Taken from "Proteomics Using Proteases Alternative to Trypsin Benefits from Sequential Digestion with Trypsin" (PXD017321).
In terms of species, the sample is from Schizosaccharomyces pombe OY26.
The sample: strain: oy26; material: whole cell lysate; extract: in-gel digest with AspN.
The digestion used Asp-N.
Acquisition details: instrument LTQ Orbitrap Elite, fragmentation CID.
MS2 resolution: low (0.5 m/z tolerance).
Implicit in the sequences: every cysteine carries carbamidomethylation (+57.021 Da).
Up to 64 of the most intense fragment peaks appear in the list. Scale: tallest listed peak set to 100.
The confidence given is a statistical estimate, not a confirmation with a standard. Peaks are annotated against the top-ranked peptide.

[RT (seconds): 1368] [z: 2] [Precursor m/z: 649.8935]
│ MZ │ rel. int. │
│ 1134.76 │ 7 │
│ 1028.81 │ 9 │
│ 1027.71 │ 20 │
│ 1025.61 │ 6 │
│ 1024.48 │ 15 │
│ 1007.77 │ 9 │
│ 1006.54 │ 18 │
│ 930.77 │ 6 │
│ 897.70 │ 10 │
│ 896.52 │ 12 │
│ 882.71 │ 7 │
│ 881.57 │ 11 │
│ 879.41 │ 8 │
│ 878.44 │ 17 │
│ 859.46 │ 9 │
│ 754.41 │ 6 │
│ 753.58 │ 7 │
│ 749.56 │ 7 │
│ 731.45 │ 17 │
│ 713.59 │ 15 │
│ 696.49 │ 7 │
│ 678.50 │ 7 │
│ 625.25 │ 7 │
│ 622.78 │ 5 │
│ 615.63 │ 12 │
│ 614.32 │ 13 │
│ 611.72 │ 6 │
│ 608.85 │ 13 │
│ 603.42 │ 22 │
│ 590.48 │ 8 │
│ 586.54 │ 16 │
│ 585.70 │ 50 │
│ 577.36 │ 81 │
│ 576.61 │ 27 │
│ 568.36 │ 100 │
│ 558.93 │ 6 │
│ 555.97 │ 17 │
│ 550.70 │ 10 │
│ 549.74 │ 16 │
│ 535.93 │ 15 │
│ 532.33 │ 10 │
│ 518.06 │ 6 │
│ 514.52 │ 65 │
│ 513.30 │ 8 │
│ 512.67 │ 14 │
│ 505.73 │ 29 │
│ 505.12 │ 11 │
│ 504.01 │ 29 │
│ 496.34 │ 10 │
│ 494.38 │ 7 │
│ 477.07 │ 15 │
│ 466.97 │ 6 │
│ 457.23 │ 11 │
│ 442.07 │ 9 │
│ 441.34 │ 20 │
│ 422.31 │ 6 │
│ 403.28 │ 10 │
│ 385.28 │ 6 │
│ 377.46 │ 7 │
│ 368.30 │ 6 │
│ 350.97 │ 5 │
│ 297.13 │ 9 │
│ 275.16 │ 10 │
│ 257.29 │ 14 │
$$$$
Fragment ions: b6 at 568.36; y9++ at 514.52; y11++ at 585.70; y5 at 603.42; y9 at 1027.71; b10-H2O at 1006.54; b9-H2O at 878.44; y6 at 731.45; b10 at 1024.48; y2-H2O at 257.29; b9 at 896.52; y3 at 403.28; y2 at 275.16; y4 at 532.33; y7 at 859.46; y9 M+1 at 1028.81; b7 at 696.49; b7-H2O at 678.50; b11-H2O at 1134.76; b8-H2O at 749.56; b5-H2O at 422.31; y3-H2O at 385.28; b10 M+1 at 1025.61; y8 at 930.77
Putative IDs: {"EAAPAKKAEKKK": 0.99}
Modified residues: none | Calculated mass: 1297.7718 Da | Precursor mass error: +0.5 ppm | Intensity explained: 46% | Backbone bonds with an ion: 9 of 11 | Protein match: Elongation factor 1-gamma (tef3, P40921) | Protein's organism: Schizosaccharomyces pombe | Neutral mass: 1297.772 Da | Cleavage: one end was not made by the enzyme | Residues whose order the peaks leave open: none